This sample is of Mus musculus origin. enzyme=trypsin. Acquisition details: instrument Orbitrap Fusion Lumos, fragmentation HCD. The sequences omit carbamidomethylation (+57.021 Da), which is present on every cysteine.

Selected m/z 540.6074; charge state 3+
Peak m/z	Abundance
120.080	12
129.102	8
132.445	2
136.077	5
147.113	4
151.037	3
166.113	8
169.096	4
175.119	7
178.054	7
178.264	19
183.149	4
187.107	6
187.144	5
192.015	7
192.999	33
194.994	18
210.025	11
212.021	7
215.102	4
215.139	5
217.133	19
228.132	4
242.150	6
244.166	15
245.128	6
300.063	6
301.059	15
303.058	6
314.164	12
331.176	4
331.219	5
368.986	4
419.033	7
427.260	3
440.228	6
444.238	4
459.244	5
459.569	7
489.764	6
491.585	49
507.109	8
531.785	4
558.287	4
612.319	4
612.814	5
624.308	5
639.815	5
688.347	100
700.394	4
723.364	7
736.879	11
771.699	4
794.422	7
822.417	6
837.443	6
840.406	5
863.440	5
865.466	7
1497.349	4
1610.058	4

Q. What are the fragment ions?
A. imm(F) at 120.080; imm(Y) at 136.077; y(2)²⁺ at 166.113; y(1) at 175.119; a(2) at 217.133; b(2) at 245.128; y(2) at 331.219; y(7)²⁺ at 440.228; y(8)²⁺ at 489.764; y(12)³⁺ at 491.585; y(9)²⁺ at 558.287; y(10)²⁺ at 639.815; y(11)²⁺ at 688.347; b(12)²⁺ at 723.364; y(12)²⁺ at 736.879; y(6) at 822.417

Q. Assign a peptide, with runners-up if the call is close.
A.
1. FPPYHVGQTFDRR: firm